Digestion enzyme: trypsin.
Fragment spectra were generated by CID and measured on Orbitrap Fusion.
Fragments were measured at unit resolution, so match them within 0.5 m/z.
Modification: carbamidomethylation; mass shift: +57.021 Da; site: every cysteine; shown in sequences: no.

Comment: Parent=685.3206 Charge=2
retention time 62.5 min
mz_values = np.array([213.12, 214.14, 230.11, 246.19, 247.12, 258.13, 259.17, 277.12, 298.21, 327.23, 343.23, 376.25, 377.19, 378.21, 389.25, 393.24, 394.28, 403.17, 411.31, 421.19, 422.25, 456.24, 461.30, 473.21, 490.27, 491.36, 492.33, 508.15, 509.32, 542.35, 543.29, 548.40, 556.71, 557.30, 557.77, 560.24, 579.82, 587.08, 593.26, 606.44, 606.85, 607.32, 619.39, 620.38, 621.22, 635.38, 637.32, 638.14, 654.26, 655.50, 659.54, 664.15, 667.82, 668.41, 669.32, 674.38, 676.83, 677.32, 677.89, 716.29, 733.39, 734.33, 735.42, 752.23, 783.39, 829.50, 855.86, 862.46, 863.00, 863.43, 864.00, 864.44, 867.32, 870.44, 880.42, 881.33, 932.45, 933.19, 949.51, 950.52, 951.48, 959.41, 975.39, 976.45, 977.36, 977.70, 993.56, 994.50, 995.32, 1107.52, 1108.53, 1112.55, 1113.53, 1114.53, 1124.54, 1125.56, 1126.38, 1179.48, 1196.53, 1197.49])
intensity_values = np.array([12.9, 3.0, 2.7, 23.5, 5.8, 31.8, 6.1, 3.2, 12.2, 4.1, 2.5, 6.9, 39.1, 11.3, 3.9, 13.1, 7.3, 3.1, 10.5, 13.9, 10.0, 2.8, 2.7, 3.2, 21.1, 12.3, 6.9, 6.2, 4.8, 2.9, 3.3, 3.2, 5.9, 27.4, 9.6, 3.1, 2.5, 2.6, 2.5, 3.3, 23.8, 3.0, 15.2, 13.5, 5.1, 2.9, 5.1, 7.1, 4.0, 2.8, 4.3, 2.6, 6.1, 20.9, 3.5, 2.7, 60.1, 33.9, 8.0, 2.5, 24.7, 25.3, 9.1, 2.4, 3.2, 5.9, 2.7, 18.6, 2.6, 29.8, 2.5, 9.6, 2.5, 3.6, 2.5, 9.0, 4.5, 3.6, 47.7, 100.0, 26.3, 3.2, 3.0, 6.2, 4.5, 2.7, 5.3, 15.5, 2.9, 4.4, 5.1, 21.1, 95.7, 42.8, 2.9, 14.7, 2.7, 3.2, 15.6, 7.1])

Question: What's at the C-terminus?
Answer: The residue is arginine (R).

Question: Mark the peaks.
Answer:
mz,ion
246.19,y2
377.19,y3
619.39,y5
862.46,y7
949.51,y8
1112.55,y9
258.13,b3
421.19,b4
637.32,b6
880.42,b8
993.56,b9
1124.54,b10
932.45,y8-17
403.17,b4-18
734.33,b7-17
863.43,b8-17
975.39,b9-18
976.45,b9-17
1107.52,b10-17
230.11,a3
393.24,a4
490.27,y4 or b5-18
733.39,y6 or b7-18
378.21,y3 13C
735.42,b7-17 13C
977.36,b9-17 13C

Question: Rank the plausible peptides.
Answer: TGVYSENELMAR, probability 99%

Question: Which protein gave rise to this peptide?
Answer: Sugar phosphate transporter domain-containing protein (AB1Y20_023510, A0AB34JFM8), residues 221 to 232.

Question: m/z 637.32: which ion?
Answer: m/z 637.32, ion b6, the first 6 residues (TGVYSE), charge 1+.